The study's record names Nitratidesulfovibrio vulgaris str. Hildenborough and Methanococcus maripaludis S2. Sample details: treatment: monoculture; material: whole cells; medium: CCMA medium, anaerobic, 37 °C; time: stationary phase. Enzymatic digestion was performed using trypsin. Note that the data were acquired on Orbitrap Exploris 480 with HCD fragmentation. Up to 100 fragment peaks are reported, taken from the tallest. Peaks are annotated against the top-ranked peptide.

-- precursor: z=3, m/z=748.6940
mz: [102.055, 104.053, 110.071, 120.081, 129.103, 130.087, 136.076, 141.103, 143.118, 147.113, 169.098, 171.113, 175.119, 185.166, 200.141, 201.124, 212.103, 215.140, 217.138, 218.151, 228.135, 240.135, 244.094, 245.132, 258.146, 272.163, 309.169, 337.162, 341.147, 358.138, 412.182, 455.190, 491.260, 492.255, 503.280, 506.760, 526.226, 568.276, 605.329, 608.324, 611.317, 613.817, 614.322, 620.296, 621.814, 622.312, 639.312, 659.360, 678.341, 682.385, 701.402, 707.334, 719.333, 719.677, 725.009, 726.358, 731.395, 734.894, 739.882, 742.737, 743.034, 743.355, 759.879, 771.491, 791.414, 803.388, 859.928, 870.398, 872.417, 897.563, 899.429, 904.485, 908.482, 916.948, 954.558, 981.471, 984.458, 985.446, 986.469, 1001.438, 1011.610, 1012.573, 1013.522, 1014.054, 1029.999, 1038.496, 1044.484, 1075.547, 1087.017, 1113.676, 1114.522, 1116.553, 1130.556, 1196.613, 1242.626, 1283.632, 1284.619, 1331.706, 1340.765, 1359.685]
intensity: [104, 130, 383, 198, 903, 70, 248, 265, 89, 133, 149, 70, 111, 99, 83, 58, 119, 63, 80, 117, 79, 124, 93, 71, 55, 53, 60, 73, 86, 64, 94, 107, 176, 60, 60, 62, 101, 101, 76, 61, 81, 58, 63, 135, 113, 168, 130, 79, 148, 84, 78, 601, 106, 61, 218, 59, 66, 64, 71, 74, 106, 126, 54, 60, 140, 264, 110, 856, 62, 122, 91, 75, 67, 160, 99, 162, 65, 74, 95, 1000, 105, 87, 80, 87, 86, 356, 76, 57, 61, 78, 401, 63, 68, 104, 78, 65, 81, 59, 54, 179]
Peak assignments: y8 = 1001.438 | y7 = 870.398 | y6 = 707.334 | y9 = 1114.522 | y17²⁺ = 1038.496 | a2 = 141.103 | y13²⁺ = 803.388 | Y immonium = 136.076 | y18³⁺ = 725.009 | F immonium = 120.081 | y4 = 491.260 | y10²⁺ M+1 = 622.312 | y16²⁺ = 981.471 | y15²⁺ = 916.948 | b2 = 169.098 | y5 = 620.296 | M immonium = 104.053 | b6 = 639.312 | internal-EK-H2O = 240.135 | internal-PN = 212.103 | y10²⁺ = 621.814 | y1 = 175.119 | y14²⁺ = 859.928 | internal-PNEN = 455.190 | E immonium = 102.055 | internal-PNENI = 568.276 | b5 = 526.226 | b4 = 412.182 | internal-NE = 244.094 | internal-PNE = 341.147 | internal-NI-CO = 200.141 | a6 = 611.317 | internal-IM-CO = 217.138 | internal-NI = 228.135 | y10 = 1242.626 | internal-IM = 245.132 | b10 = 1130.556 | internal-NEN = 358.138 | y18²⁺ = 1087.017 | internal-IS = 201.124 | internal-EK = 258.146
Match: APNENISFEKIMYSETQSR - 99%
Modifications: none; Elemental formula: C96H150N26O34S; Theoretical neutral mass: 2243.0528 Da; Mass error: +3.3 ppm; Share of listed intensity explained: 56%; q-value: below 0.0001; From protein: Phosphoribosylformylglycinamidine synthase subunit PurL (purL, Q6M0T9); Precursor neutral mass: 2243.060 Da